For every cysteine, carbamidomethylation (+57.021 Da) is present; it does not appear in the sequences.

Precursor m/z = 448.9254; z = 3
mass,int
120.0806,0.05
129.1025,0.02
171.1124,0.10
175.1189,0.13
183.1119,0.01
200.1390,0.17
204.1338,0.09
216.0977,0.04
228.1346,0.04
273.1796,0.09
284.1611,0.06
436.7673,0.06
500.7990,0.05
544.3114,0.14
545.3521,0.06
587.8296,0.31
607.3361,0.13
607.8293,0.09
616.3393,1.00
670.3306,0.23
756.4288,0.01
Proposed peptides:
* LGSSQVLDTIRR (confident, 99%)
Mods: none
Chemical formula: C56H101N19O19
Backbone bonds with an ion: 7 of 11
Protein: NAD kinase (nadK, Q88LC3)
Position in protein: 13-24
Organism: Pseudomonas putida
Observed mass: 1343.754 Da
Marked peaks: b2 (171.1124), y1 (175.1189), internal QV-CO (200.1390), internal SQ (216.0977), internal QV (228.1346), y4 2+ (273.1796), y7 2+ (436.7673), y8 2+ (500.7990), y9 2+ (544.3114), y4 (545.3521), y10 2+ (587.8296), y11-H2O 2+ (607.3361), y11-NH3 2+ (607.8293), y11 2+ (616.3393), y6-NH3 (756.4288)

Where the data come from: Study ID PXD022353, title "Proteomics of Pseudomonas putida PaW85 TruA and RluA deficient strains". This sample is of Pseudomonas putida KT2440 origin. The sample: strain: PaW85 (KT2440 isogenic); material: whole cells; genotype: wild type; medium: M9 glucose + casamino acids; time: mid-log phase. Enzyme used for proteolysis: trypsin. The experiment used LTQ Orbitrap XL as its mass spectrometer.